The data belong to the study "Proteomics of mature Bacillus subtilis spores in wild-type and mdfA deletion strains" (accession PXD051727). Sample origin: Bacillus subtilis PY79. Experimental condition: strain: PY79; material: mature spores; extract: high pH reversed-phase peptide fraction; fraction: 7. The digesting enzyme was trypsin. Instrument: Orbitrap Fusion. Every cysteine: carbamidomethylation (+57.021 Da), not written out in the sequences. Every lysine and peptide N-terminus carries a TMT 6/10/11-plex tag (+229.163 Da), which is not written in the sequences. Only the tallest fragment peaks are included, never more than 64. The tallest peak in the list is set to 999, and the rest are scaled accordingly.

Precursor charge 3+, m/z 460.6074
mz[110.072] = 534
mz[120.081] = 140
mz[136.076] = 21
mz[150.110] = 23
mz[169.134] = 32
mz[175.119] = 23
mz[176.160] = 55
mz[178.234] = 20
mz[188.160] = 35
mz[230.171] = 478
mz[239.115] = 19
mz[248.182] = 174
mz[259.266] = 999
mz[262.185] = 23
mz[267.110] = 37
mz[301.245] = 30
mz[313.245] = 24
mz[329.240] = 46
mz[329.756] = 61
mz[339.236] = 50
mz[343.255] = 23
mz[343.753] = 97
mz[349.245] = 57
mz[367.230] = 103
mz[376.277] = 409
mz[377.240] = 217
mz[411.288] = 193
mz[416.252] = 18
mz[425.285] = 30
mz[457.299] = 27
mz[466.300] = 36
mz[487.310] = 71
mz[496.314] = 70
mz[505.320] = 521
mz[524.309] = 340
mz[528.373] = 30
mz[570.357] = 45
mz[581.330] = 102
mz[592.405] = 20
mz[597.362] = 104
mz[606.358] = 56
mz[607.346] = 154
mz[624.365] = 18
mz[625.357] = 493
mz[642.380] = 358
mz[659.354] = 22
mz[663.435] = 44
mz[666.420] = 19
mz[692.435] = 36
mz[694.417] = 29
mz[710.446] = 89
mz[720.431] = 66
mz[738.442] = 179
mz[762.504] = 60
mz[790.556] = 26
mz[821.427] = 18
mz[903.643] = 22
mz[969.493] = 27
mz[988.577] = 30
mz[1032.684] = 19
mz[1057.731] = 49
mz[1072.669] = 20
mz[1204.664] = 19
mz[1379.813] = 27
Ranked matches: {"FFTLHEK": "99%"}
Mods: only the fixed ones
Elemental formula: C61[13C]8H104N12[15N]2O15
Monoisotopic mass: 1378.8015 Da
Mass error: -0.8 ppm
Bonds covered: 6 of 6
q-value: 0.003
Measured neutral mass: 1378.800 Da
Specificity: one end was not made by the enzyme
Order taken from the database: none
Marked peaks: y1 (376.28); y2 (505.32); y3 (642.38); b1 (377.24); b2 (524.31); b3 (625.36); b4 (738.44); y2-H2O (487.31); y3-H2O (624.37); b3-H2O (607.35); b4-H2O (720.43); a1 (349.25); a2 (496.31); a3 (597.36); a4 (710.45); precursor (1379.81); internal-HE-CO (239.12); internal-HE (267.11); imm H (110.07); imm F (120.08); intact tag (230.17)